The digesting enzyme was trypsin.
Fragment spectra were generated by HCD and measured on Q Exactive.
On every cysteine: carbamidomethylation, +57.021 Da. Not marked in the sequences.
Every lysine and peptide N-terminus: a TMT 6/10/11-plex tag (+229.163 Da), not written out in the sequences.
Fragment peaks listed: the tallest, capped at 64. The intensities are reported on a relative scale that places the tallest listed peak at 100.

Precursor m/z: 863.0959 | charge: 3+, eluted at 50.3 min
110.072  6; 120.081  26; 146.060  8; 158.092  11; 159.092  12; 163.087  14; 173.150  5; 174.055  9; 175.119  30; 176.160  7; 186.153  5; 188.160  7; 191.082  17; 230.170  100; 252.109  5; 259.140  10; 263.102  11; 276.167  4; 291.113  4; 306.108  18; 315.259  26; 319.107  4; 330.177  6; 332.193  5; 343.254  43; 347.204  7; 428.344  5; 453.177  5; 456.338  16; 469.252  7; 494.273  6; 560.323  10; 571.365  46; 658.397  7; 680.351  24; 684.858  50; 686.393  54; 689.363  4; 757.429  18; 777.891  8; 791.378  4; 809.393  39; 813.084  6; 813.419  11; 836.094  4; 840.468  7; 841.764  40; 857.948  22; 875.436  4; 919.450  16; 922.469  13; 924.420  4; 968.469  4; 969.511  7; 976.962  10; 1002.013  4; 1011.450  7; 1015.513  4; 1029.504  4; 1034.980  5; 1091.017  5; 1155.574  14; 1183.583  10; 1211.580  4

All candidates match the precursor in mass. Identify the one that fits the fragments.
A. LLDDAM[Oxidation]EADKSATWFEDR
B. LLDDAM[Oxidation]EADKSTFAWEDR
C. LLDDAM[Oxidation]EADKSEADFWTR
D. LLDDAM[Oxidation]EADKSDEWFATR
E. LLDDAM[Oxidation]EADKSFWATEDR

D
Count of matched b and y ions: 10 for A, 10 for B, 11 for C, 15 for D and 10 for E.

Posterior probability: 0.99
Marked peaks: {"Imm-F": 120.08, "y1-NH3": 158.09, "Imm-W": 159.09, "y1": 175.12, "tag ion": 230.17, "y2-NH3": 259.14, "y2": 276.17, "a1": 315.26, "y3-NH3": 330.18, "b1": 343.25, "y3": 347.20, "a2": 428.34, "b2": 456.34, "y4": 494.27, "int. DKS": 560.32, "b3": 571.37, "a4": 658.40, "y5": 680.35, "y9++": 684.86, "b4": 686.39, "int. KSDE": 689.36, "b5": 757.43, "y11++": 777.89, "y6-H2O": 791.38, "y6": 809.39, "b6-CH4SO": 840.47, "precursor-CH4SO+++": 841.76, "y7": 924.42, "b7-CH4SO": 969.51, "y8": 1011.45, "b9-CH4SO": 1155.57}